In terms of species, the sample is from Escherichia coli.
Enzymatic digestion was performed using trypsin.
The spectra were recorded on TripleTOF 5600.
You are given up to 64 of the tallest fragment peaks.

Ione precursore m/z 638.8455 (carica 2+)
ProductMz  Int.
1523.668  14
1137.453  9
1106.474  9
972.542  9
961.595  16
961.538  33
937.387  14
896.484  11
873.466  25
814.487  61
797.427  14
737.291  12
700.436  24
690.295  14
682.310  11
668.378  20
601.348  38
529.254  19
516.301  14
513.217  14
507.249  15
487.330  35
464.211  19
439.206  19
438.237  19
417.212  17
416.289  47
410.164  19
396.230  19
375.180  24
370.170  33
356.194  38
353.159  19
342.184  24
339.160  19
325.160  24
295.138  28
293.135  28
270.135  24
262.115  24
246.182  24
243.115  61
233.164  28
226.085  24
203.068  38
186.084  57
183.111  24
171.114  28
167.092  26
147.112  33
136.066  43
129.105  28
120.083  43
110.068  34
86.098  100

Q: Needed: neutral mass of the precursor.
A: It is 1275.676 Da, since (m/z − 1.00728) × 2 gives that value.

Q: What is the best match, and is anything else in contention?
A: SDLFNVNAGIVK (0.99)

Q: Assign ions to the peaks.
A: 147.112 (y1) | 246.182 (y2) | 416.289 (y4) | 487.330 (y5) | 700.436 (y7) | 814.487 (y8) | 961.538 (y9) | 203.068 (b2) | 129.105 (y1-H2O) | 356.194 (internal-NAGI) | 86.098 (L/I immonium) | 120.083 (F immonium)

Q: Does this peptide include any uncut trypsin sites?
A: None.